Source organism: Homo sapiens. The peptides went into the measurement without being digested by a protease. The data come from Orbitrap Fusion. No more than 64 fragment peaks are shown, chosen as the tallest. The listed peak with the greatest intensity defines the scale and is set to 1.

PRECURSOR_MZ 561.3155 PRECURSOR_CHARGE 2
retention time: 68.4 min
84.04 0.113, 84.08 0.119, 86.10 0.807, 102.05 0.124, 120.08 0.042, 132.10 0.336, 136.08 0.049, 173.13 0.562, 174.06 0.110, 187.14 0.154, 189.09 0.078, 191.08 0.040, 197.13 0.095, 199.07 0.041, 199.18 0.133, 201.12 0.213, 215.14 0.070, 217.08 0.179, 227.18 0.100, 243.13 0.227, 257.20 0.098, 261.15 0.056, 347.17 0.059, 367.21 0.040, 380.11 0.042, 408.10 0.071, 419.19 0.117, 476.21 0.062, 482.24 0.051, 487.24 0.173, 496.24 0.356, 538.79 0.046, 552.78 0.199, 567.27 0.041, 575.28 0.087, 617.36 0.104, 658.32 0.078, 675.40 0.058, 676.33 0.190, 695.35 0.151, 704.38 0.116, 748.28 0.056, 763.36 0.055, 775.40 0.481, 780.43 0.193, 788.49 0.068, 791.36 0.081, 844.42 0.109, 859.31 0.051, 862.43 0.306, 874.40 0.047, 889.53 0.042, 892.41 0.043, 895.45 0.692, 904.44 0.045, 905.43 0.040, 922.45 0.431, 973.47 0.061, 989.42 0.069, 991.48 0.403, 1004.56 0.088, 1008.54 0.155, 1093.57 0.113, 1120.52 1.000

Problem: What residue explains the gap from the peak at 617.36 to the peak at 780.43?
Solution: Spacing 163.07 -> tyrosine (Y), residue mass 163.06.

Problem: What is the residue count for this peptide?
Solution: The peptide has 9 residues.

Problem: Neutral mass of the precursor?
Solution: Applying (m/z − 1.00728) × 2 yields 1120.616 Da.

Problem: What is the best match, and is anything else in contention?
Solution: ILDYTLREV (confidence 99%)

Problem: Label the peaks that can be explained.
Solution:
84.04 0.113 [immonium E-H2O], 84.08 0.119 [unknown], 86.10 0.807 [immonium L/I], 102.05 0.124 [immonium E], 120.08 0.042 [unknown], 132.10 0.336 [unknown], 136.08 0.049 [immonium Y], 173.13 0.562 [unknown], 174.06 0.110 [unknown], 187.14 0.154 [unknown], 189.09 0.078 [unknown], 191.08 0.040 [unknown], 197.13 0.095 [unknown], 199.07 0.041 [unknown], 199.18 0.133 [a2+], 201.12 0.213 [unknown], 215.14 0.070 [unknown], 217.08 0.179 [unknown], 227.18 0.100 [b2+], 243.13 0.227 [unknown], 257.20 0.098 [unknown], 261.15 0.056 [unknown], 347.17 0.059 [unknown], 367.21 0.040 [unknown], 380.11 0.042 [unknown], 408.10 0.071 [unknown], 419.19 0.117 [unknown], 476.21 0.062 [unknown], 482.24 0.051 [unknown], 487.24 0.173 [unknown], 496.24 0.356 [unknown], 538.79 0.046 [unknown], 552.78 0.199 [unknown], 567.27 0.041 [unknown], 575.28 0.087 [unknown], 617.36 0.104 [y5+], 658.32 0.078 [unknown], 675.40 0.058 [unknown], 676.33 0.190 [unknown], 695.35 0.151 [unknown], 704.38 0.116 [unknown], 748.28 0.056 [unknown], 763.36 0.055 [unknown], 775.40 0.481 [unknown], 780.43 0.193 [y6+], 788.49 0.068 [unknown], 791.36 0.081 [unknown], 844.42 0.109 [unknown], 859.31 0.051 [unknown], 862.43 0.306 [unknown], 874.40 0.047 [unknown], 889.53 0.042 [unknown], 892.41 0.043 [unknown], 895.45 0.692 [y7+], 904.44 0.045 [unknown], 905.43 0.040 [unknown], 922.45 0.431 [unknown], 973.47 0.061 [unknown], 989.42 0.069 [unknown], 991.48 0.403 [unknown], 1004.56 0.088 [unknown], 1008.54 0.155 [y8+], 1093.57 0.113 [unknown], 1120.52 1.000 [unknown]